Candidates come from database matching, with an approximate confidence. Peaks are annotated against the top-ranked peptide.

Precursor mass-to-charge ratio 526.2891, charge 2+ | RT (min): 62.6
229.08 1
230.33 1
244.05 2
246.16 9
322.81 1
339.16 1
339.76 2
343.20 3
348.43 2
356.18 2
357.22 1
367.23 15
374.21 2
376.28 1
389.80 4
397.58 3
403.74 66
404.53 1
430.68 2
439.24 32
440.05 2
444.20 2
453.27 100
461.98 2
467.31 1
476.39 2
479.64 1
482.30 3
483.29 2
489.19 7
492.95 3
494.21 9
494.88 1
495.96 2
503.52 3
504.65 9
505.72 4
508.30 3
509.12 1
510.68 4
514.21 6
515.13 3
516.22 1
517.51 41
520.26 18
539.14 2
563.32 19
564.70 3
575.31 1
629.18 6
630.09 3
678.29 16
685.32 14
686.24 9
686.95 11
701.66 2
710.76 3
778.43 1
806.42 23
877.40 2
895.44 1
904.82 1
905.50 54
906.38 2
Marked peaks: y2 +VQ (246.16), y4 +DQ (489.19), y6 +PV (685.32), b1 +(tmt)-H (367.23), b3 +PV (563.32), b4 +D (678.29), b5 +Q (806.42), b5 2+ (403.74), b6 +V (905.50), b6 2+ (453.27), y3-H2O (356.18), parent-H2O 2+ (517.51), b6 M+1 (906.38)
Proposed peptide: (tmt)-HPVDQVQ - 98%
Calculated mass: 1050.5661 Da; Mass error: -2.3 ppm; Cleavages seen: 5 of 6; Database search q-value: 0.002; Taxon: Rattus norvegicus; Neutral mass: 1050.564 Da

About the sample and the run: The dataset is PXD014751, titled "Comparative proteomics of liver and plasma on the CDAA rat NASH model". Species sampled: Rattus norvegicus. Digestion of the proteins employed trypsin. The fragmentation method was CID, and the measurements were made on Orbitrap Fusion Lumos. Low-resolution MS/MS; allow 0.5 m/z on fragment masses.